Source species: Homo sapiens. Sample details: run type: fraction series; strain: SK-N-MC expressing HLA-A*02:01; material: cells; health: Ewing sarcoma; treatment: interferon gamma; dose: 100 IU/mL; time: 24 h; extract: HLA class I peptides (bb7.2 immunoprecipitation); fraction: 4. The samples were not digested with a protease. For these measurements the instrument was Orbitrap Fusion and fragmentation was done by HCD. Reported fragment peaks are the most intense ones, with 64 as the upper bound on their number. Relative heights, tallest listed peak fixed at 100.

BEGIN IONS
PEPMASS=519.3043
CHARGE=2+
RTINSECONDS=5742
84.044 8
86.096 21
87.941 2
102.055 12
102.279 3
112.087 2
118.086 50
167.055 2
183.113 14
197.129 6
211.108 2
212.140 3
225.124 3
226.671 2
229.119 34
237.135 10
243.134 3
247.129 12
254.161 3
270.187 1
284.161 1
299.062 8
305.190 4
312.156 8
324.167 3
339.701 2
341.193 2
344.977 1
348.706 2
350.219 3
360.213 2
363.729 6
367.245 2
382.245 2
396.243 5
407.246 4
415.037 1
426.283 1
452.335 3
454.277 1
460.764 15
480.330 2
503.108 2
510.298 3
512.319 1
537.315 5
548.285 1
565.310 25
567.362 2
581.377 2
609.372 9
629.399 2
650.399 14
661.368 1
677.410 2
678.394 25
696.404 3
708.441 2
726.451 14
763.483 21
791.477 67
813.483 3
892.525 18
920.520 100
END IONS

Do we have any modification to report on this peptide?
Yes. To be listed: cyclisation to pyroglutamate on the N-terminus.

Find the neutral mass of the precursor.
1036.594 Da, which is the difference m/z − 1.00728 multiplied by 2.

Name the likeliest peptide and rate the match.
[Gln->pyro-Glu]-QLSPRLLEV
Match confidence: secure

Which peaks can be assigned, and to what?
84.044 (a1) | 86.096 (imm(L/I)) | 102.055 (imm(E)) | 112.087 (imm(R-17)) | 118.086 (y1) | 197.129 (a2) | 225.124 (b2) | 229.119 (y2-18) | 243.134 (internal-LE) | 247.129 (y2) | 254.161 (internal-PR) | 284.161 (a3) | 312.156 (b3) | 339.701 (b6^2+) | 341.193 (internal-SPR) | 360.213 (y3) | 363.729 (y6^2+) | 367.245 (internal-PRL) | 396.243 (b7^2+) | 407.246 (y7^2+) | 454.277 (internal-LSPR) | 460.764 (b8^2+) | 480.330 (internal-PRLL) | 510.298 (precursor-18^2+) | 512.319 (internal-RLLE) | 537.315 (a5) | 548.285 (b5-17) | 565.310 (b5) | 609.372 (internal-PRLLE) | 629.399 (y5) | 650.399 (a6) | 661.368 (b6-17) | 678.394 (b6) | 708.441 (y6-18) | 726.451 (y6) | 763.483 (a7) | 791.477 (b7) | 813.483 (y7) | 892.525 (a8) | 920.520 (b8)

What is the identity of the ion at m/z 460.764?
The m/z 460.764 peak is b8^2+, meaning the first 8 residues (QLSPRLLE), charge 2+.

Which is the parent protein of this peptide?
Protein mono-ADP-ribosyltransferase PARP14 (PARP14, Q460N5), residues 218 to 226.

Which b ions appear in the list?
b2, b3, b5, b6, b7 and b8.

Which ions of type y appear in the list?
y1, y2, y3, y5, y6 and y7.